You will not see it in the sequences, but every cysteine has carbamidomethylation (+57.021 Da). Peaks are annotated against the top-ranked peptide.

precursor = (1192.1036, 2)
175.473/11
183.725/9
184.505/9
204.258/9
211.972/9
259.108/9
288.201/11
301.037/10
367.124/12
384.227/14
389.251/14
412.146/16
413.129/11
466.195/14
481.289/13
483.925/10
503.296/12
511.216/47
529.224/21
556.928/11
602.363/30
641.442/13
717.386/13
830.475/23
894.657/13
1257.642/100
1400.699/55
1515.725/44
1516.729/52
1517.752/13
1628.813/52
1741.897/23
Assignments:
288.201,y2 +LR
389.251,y3 +T
503.296,y4 +N
602.363,y5 +V
717.386,y6 +D
830.475,y7 +L
1257.642,y11
1400.699,y12 +E(me)
1515.725,y13 +D
1628.813,y14 +L
1741.897,y15 +L
529.224,b5
412.146,b4-H2O
413.129,b4-NH3
511.216,b5-H2O
384.227,GNVL internal
1516.729,y13 M+1
Candidate sequences:
  EEGNVLLLDE(me)PTNDLDVNTLR, fairly high, 90%
PTMs: methylation on E10
Formula: C101H167N27O39
Matched intensity: 77%
Bond coverage: 12 of 20
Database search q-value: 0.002
Source protein: Energy-dependent translational throttle protein EttA (ettA, A5FFT5)
Residues: 470-490
Measured neutral mass: 2382.193 Da
Order not fixed by the main ion series: E1-V5, P11-D14, L20-R21

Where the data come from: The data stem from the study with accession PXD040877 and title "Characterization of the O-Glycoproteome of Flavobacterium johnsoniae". organism=Flavobacterium johnsoniae UW101. Sample conditions: strain: UW101; extract: SDS-PAGE gel bands, trypsin digest. Cleaved with trypsin. The instrument was Orbitrap Fusion Lumos.